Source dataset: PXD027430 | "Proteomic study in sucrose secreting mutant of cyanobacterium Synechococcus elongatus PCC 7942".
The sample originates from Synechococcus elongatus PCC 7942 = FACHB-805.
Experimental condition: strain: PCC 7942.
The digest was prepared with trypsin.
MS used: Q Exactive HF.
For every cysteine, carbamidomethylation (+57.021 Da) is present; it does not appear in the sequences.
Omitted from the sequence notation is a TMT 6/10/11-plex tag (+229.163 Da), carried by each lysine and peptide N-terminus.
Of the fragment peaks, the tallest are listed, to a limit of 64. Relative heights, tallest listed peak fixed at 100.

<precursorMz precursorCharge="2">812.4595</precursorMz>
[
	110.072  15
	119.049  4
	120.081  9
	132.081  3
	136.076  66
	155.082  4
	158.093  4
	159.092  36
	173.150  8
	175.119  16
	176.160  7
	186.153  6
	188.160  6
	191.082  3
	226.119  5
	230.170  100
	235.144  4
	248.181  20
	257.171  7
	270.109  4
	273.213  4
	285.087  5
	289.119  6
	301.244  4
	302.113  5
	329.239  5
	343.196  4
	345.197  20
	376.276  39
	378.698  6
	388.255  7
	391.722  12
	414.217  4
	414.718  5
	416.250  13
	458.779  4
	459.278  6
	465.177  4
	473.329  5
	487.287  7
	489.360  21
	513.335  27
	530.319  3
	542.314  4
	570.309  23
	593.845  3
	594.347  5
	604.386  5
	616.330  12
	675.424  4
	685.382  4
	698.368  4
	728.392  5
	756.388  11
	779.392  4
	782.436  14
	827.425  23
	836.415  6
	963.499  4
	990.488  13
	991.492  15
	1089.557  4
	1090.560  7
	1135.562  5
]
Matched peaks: 376.276 is y1 | 489.360 is y2 | 604.386 is y3 | 675.424 is y4 | 416.250 is b1 | 487.287 is b2 | 616.330 is b3 | 779.392 is b4 | 836.415 is b5 | 1135.562 is b8 | 388.255 is a1 | 136.076 is imm(Y) | 159.092 is imm(W) | 230.170 is cleaved tag
Likeliest peptide: WAEYGLADLK, confident
Modified residues: only the fixed ones
Matched intensity: 45%
Source protein: 3-octaprenyl-4hydroxybenzoate decarboxylase (Synpcc7942_2588, Q31K01)
Protein positions: 479-488
Taxon: Synechococcus elongatus
Residues whose order the peaks leave open: none
Apparently also in the isolation window: DPQWAYVYWDVPGDHK (3+), giving 513.335 is y2 | 570.309 is b3 | 685.382 is y4 | 756.388 is b4 | 782.436 is y5 | 827.425 is b5 | 990.488 is b6 | 1089.557 is b7